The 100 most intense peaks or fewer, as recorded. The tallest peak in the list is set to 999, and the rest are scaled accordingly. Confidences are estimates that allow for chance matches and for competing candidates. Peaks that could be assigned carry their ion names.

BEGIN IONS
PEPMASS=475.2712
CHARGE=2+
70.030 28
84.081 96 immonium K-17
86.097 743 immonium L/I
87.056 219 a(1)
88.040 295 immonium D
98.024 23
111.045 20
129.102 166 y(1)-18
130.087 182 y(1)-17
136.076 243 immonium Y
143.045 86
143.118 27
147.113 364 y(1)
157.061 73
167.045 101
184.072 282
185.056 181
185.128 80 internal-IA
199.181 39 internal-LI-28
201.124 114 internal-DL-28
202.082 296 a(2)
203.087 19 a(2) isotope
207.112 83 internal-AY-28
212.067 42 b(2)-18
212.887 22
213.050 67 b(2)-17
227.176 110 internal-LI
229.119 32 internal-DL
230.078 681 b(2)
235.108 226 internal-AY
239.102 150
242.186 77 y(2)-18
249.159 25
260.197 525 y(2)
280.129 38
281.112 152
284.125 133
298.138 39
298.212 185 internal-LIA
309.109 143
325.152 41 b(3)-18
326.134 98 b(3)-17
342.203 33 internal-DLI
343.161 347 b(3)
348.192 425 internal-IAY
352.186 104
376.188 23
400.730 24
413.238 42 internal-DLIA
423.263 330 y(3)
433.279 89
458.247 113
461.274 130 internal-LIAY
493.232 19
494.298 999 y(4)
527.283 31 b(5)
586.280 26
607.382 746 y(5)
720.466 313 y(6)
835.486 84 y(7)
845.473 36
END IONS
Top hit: NDLIAYLK
Chance of being right: 99%
Theoretical neutral mass: 948.5280 Da
Bonds covered: 7 of 7
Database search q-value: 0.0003
From protein: Cytochrome c (BJF96_g4246, A0A2J8FGF0)
Protein's organism: Verticillium dahliae
Order taken from the database: none

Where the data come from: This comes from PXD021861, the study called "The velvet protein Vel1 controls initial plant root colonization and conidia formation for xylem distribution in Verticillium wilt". The sample derives from Verticillium dahliae JR2. Experimental condition: strain: JR2; material: mycelium; medium: potato dextrose medium; time: 72 h growth; extract: GFP-Trap affinity pull-down. The digestion used trypsin. The mass spectrometer used for acquisition was Q Exactive HF. Note that fragments of known charge are reported as if singly charged.